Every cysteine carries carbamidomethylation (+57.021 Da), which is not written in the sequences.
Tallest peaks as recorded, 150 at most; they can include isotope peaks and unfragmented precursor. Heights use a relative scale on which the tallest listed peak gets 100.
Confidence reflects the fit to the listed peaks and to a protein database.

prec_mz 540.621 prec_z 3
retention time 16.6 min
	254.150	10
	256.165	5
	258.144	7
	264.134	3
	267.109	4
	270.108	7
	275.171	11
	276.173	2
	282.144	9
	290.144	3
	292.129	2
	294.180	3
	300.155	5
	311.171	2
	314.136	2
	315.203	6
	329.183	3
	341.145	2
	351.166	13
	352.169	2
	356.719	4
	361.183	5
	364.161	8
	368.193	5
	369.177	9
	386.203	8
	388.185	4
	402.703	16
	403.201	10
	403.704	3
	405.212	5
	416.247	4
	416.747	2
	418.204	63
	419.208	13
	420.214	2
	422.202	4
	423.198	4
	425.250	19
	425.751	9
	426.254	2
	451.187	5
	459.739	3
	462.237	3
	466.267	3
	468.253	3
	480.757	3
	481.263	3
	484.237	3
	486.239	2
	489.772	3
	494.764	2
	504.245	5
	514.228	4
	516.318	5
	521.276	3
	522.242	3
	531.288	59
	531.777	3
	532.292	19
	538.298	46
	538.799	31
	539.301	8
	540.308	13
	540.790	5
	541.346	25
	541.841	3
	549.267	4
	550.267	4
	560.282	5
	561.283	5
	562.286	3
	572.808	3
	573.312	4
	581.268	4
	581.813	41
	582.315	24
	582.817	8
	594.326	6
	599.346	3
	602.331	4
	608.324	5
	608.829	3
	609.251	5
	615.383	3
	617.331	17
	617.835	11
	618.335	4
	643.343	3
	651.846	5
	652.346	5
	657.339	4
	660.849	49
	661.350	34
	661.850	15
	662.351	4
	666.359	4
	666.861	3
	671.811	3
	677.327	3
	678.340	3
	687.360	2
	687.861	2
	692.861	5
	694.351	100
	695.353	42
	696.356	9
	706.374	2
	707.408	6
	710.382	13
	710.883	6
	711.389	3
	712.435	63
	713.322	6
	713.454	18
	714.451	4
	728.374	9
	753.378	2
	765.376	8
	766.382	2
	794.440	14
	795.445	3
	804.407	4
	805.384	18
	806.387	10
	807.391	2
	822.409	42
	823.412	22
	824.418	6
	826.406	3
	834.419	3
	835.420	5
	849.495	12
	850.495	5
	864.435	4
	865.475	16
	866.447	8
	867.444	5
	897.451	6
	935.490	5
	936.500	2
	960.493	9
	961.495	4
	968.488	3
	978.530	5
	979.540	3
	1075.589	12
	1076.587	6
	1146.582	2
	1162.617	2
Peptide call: EAVSASPEHPVLIDR (prob. 0.90)
Elemental formula: C70H114N20O24 | Calculated mass: 1618.8315 Da | Intensity explained: 39% | Cleavages seen: 11 of 14 | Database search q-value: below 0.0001 | Stretches of unproven order: E1-A2, D14-R15
Assigned peaks: {"282.14": "b3-H2O", "290.14": "y2", "300.16": "b3", "314.14": "SPE internal", "329.18": "AVSA internal", "356.72": "y6++", "364.16": "PEH internal", "369.18": "b4-H2O", "386.20": "y3-NH3", "416.25": "y7-H2O++", "416.75": "y7-H2O++ isotope", "425.25": "y7++", "425.75": "y7++ isotope", "426.25": "y7++ 2nd isotope", "489.77": "y8++", "516.32": "y4", "538.30": "y9++", "538.80": "y9++ isotope", "539.30": "y9++ 2nd isotope", "560.28": "PEHPV internal", "572.81": "y10-H2O++", "573.31": "y10-H2O++ isotope", "581.81": "y10++", "582.32": "y10++ isotope", "582.82": "y10++ 2nd isotope", "608.32": "y11-H2O++", "608.83": "y11-H2O++ isotope", "615.38": "y5", "617.33": "y11++", "617.84": "y11++ isotope", "618.34": "y11++ 2nd isotope", "651.85": "y12-H2O++", "652.35": "y12-H2O++ isotope", "660.85": "y12++", "661.35": "y12++ isotope", "661.85": "y12++ 2nd isotope", "710.38": "y13++", "710.88": "y13++ isotope", "711.39": "y13++ 2nd isotope", "712.44": "y6", "849.50": "y7", "850.50": "y7 isotope", "978.53": "y8", "979.54": "y8 isotope", "1075.59": "y9", "1076.59": "y9 isotope", "1162.62": "y10"}
Further peaks fit a co-eluting peptide: GSLQYLGEGR (2+), giving b3 258.14, y3 361.18, y4 418.20, y5 531.29, b5 549.27, b6 662.35, y6 694.35, y7 822.41, y8 935.49

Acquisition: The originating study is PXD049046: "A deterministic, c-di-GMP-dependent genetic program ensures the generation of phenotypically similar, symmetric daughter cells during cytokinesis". Origin (species): Myxococcus xanthus. Conditions of this sample: material: cells; treatment: biotin 100 µM and cephalexin 35 µg/ml; time: 4 h; medium: 1% CTT liquid medium; extract: streptavidin enrichment of biotinylated proteins, on-bead tryptic digest. The digestion used trypsin. Instrument: Orbitrap Exploris 480 (fragmentation by HCD).